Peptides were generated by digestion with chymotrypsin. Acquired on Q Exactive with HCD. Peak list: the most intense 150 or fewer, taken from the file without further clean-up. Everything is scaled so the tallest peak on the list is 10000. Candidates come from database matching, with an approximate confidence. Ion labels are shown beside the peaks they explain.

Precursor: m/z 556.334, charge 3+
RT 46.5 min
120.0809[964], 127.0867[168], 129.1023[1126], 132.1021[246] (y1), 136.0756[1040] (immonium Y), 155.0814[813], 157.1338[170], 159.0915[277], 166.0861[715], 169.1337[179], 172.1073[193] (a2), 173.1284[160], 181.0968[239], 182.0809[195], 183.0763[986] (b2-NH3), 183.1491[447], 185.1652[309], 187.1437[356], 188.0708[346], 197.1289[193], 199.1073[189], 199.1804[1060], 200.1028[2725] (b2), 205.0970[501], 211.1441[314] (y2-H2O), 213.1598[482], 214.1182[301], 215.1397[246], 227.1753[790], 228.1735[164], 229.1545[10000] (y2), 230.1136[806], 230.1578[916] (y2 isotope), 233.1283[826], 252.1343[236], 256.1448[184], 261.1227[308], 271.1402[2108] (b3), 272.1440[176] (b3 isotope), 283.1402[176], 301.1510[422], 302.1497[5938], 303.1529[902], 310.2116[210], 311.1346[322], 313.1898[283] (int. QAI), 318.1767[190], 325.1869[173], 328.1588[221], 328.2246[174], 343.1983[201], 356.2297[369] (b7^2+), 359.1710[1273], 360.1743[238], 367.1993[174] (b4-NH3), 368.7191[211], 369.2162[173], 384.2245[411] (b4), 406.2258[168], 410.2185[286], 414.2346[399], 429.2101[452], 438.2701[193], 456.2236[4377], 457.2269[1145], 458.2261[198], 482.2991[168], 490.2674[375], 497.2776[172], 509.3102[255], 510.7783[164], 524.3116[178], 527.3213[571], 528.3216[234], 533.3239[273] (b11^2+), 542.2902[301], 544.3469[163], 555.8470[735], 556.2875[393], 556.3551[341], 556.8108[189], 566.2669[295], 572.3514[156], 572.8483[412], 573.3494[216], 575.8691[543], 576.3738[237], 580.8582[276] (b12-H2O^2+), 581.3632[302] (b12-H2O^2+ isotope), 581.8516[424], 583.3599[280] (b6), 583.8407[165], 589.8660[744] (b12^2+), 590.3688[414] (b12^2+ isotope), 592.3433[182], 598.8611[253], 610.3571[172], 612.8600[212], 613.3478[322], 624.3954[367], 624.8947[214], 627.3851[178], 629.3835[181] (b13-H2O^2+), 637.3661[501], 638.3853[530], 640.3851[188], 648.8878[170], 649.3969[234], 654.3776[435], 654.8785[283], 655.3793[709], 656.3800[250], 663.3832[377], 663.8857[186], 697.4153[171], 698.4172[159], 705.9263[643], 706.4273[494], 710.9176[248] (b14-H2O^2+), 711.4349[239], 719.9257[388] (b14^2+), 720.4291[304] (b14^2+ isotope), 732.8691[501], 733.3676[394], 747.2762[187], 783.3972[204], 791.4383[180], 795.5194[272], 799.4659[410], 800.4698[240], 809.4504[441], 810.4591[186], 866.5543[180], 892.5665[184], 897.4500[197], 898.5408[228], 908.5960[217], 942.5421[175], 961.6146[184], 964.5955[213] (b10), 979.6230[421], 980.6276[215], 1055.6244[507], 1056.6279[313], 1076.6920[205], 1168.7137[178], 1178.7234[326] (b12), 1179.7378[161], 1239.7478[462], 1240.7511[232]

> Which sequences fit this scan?
- AQAIKAKGPVTIPYPL	0.99